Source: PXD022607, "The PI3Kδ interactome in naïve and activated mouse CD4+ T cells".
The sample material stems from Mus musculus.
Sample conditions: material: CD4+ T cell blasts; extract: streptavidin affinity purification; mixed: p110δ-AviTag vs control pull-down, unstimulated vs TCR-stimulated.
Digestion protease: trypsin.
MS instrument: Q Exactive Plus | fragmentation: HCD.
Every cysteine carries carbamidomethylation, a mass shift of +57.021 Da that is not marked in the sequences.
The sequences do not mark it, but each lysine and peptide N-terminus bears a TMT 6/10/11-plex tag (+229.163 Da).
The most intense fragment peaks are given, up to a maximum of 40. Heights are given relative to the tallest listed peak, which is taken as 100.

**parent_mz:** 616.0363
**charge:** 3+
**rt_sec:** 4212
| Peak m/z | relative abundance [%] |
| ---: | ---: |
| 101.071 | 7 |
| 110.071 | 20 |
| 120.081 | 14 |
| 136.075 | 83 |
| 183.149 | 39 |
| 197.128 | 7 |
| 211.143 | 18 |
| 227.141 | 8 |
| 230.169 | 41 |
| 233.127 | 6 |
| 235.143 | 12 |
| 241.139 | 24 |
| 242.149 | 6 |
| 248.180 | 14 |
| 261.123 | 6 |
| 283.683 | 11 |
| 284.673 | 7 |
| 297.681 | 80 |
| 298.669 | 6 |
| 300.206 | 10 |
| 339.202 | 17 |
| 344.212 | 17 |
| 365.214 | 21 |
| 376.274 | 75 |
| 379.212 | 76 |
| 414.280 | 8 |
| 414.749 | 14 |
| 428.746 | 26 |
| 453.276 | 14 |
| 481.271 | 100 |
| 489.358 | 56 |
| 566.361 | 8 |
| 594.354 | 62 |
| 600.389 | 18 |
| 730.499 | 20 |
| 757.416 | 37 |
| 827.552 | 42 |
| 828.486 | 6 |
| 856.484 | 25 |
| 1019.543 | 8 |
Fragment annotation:
101.071: imm. Q
110.071: imm. H
136.075: imm. Y
183.149: internal PL-CO
211.143: internal PL
230.169: cleaved tag
233.127: internal YP-CO
241.139: b2 2+
242.149: internal LQ
261.123: internal YP
297.681: b3 2+
339.202: internal PLQ
344.212: b1
376.274: y1
379.212: b4 2+
414.280: y5 2+
428.746: b5 2+
453.276: a2
481.271: b2
489.358: y2
566.361: a3
594.354: b3
600.389: y3-NH3
730.499: y4
757.416: b4
827.552: y5
828.486: a5
856.484: b5
1019.543: b6
Call: NHLYVYPLQLK
Reliability: secure
Modified residues: only the fixed ones; Molecular formula: C83[13C]8H142N18[15N]2O20; Mass error: -2.6 ppm; Bonds covered: 9 of 10; Order taken from the database: L8-Q9